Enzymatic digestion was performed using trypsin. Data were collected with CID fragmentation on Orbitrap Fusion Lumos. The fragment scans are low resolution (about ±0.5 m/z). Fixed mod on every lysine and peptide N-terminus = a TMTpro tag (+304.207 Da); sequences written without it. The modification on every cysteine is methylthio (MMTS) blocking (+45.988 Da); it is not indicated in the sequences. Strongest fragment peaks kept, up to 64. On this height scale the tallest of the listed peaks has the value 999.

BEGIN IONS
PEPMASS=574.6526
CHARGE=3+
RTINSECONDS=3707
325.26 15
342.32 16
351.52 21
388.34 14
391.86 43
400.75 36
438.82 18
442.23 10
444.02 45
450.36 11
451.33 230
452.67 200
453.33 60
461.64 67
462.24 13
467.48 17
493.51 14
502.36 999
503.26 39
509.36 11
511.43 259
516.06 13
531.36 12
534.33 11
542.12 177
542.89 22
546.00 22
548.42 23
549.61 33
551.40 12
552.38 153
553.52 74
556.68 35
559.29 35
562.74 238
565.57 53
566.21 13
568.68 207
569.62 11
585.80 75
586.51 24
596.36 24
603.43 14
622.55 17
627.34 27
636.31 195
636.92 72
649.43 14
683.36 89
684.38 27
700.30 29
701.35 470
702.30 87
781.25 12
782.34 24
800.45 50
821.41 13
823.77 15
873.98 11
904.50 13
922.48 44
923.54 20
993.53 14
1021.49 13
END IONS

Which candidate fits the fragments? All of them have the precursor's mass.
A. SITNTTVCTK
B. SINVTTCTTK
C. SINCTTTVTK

A, which is SITNTTVCTK. Matched b and y ions stand at 10 for A, 5 for B and 3 for C.

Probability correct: 99%
Ions assigned:
* 701.35 = y3
* 511.43 = b7++
* 451.33 = y1
* 568.68 = precursor-H2O+++
* 452.67 = b6-H2O++
* 636.31 = b9++
* 552.38 = y2
* 683.36 = y3-H2O
* 702.30 = y3 iso1
* 585.80 = b8++
* 553.52 = y2 iso1
* 800.45 = y4
* 922.48 = b6
* 400.75 = y4++
* 627.34 = b9-H2O++
* 782.34 = y4-H2O
* 923.54 = b6 iso1